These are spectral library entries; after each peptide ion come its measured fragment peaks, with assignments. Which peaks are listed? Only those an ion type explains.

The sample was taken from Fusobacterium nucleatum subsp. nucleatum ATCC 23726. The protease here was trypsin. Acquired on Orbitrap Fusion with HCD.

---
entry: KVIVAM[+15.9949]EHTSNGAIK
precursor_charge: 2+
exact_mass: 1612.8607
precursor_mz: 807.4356
x: [147.113,200.176,210.160,211.145,228.171,260.197,284.198,313.260,323.245,331.235,341.256,388.256,412.329,440.324,939.452]
h: [79,26,24,17,42,50,16,24,38,16,70,100,32,37,21]
ion: ["y1","a2","b2-H2O","b2-NH3","b2","y2","int. IVA","a3","b3-H2O","y3","b3","y4","a4","b4","y9-NH3"]
How sure: 0.99

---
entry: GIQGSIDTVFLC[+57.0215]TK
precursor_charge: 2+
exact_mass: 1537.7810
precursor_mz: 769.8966
x: [130.086,143.118,147.113,171.113,173.129,183.113,186.087,201.123,240.134,248.161,255.109,258.145,273.120,298.140,299.172,316.151,356.194,408.192,463.221,521.276,668.345,675.841,767.412,868.461,983.488,1096.569,1183.601,1240.624]
h: [19,100,36,31,11,10,20,14,12,21,16,29,14,18,16,19,16,96,15,56,81,12,28,28,49,15,11,31]
ion: ["y1-NH3","a2","y1","b2","int. SI-CO","int. SI-H2O","int. QG","int. SI","int. GSI-H2O","y2","int. QGS-H2O","int. GSI","int. QGS","int. SID-H2O","b3","int. SID","b4","y3","int. DTVF","y4","y5","y12-H2O++","y6","y7","y8","y9","y10","y11"]
How sure: 0.99

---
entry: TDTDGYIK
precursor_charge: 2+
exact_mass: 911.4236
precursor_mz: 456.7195
x: [129.103,130.087,136.076,147.113,189.087,199.072,217.082,260.198,274.104,336.120,389.132,423.262,437.168,480.283,595.310,696.358,793.375,811.386]
h: [100,27,64,45,40,9,44,32,29,14,10,6,15,25,12,18,6,13]
ion: ["y1-H2O","y1-NH3","imm. Y","y1","a2","b2-H2O","b2","y2","int. TDG","int. DGY","int. DTDG","y3","int. TDGY","y4","y5","y6","y7-H2O","y7"]
How sure: 0.99